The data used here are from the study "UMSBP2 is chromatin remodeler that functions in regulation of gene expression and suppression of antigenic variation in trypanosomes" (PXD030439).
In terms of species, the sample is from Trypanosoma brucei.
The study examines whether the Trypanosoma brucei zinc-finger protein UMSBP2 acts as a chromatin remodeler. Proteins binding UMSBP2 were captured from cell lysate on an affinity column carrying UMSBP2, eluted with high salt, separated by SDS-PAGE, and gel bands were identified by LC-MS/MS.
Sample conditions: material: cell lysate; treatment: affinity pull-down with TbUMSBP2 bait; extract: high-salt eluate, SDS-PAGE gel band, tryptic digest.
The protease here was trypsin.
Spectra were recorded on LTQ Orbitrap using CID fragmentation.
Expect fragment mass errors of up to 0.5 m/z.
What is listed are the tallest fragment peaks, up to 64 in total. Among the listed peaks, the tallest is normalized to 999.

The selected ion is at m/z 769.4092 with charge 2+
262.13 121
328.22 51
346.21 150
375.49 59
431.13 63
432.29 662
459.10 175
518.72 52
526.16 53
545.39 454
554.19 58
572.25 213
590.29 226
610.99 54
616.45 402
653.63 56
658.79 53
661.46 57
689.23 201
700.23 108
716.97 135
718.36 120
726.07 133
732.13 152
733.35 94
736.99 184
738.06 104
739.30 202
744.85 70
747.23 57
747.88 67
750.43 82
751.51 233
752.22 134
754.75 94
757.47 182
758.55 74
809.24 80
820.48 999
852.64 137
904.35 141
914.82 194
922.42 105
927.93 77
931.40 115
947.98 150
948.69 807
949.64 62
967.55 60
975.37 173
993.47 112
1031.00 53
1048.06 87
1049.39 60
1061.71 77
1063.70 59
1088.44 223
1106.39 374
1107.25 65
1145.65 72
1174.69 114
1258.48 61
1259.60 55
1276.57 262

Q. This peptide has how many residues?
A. 14 residues in total.

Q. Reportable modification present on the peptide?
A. Yes. To be listed: oxidation on M3.

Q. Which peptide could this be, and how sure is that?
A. ESM[Oxidation]LLQGFALGLSR
Probability correct: 99%

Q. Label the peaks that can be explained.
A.
- y2, 262.13
- b3-H2O, 346.21
- y4, 432.29
- y5, 545.39
- b5-H2O, 572.25
- b5, 590.29
- y6, 616.45
- y12++, 661.46
- b6, 718.36
- b7-H2O, 757.47
- b7-H2O iso1, 758.55
- y8, 820.48
- b8-H2O, 904.35
- b8, 922.42
- y9, 948.69
- y9 iso1, 949.64
- b9, 993.47
- y10, 1061.71
- b10, 1106.39
- b10 iso1, 1107.25
- b11-H2O, 1145.65
- y11, 1174.69
- b12, 1276.57

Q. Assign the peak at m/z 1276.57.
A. The ion at m/z 1276.57 is b12, corresponding to the first 12 residues (ESMLLQGFALGL), charge 1+.

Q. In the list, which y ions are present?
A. y2, y4, y5, y6, y8, y9, y10, y11 and y12.

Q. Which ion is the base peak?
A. For m/z 820.48, the assignment is y8: the last 8 residues (GFALGLSR), charge 1+.